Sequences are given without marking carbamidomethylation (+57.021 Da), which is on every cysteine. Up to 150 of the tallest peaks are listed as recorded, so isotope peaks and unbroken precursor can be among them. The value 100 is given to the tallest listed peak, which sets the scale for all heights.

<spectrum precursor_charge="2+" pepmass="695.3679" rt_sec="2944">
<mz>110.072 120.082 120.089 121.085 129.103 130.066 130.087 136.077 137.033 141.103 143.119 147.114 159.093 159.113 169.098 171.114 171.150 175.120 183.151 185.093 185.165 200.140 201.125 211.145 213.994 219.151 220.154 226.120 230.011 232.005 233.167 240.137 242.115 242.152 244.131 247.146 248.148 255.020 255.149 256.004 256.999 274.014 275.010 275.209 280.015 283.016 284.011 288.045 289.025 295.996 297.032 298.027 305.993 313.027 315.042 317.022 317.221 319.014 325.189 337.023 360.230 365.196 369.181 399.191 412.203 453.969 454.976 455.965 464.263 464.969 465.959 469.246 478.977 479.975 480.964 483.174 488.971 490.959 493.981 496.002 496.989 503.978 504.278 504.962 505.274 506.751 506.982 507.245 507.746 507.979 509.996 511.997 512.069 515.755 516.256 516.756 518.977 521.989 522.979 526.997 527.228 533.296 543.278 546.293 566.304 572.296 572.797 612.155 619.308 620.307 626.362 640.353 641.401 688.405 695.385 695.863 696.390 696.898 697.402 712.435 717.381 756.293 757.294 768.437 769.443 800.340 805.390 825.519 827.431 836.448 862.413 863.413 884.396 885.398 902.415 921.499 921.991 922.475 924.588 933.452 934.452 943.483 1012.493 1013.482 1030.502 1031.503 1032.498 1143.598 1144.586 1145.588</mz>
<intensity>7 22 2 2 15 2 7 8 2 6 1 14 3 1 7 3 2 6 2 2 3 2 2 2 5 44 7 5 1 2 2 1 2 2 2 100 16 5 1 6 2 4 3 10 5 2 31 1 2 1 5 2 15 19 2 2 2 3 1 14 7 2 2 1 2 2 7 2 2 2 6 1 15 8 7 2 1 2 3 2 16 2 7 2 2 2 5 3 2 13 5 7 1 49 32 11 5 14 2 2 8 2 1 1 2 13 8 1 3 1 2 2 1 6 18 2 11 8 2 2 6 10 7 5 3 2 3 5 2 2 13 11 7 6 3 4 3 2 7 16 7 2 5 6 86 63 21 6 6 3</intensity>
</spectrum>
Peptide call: VFIPAGWDNDKK (confidence 99%)
Monoisotopic mass: 1388.7089 Da
Protein: Cytoplasmic dynein 1 light intermediate chain 1 (DYNC1LI1, Q9Y6G9)
Neutral mass: 1388.721 Da
Annotation: 147.114 y1+, 275.209 y2+, 504.278 y4+, 619.308 y5+, 805.390 y6+, 862.413 y7+, 933.452 y8+, 1030.502 y9+, 515.755 y9++, 572.296 y10++, 247.146 b2+, 360.230 b3+, 129.103 y1-H2O+, 130.087 y1-NH3+, 1012.493 y9-H2O+, 1013.482 y9-NH3+, 506.751 y9-H2O++, 507.245 y9-NH3++, 219.151 a2+, 141.103 internal-PA-CO, 169.098 internal-PA, 183.151 internal-IP-CO, 211.145 internal-IP, 226.120 internal-PAG, 244.131 internal-DK, 412.203 internal-PAGW, 527.228 internal-PAGWD, 120.082 imm. F, 159.093 imm. W, 121.085 imm. F 13C, 220.154 a2+ 13C, 248.148 b2+ 13C, 507.746 y9-NH3++ 13C, 516.256 y9++ 13C, 516.756 y9++ 13C2, 572.797 y10++ 13C, 620.307 y5+ 13C, 863.413 y7+ 13C, 934.452 y8+ 13C, 1031.503 y9+ 13C, 1032.498 y9+ 13C2

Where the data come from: Derived from Homo sapiens. Method used for fragmentation: HCD.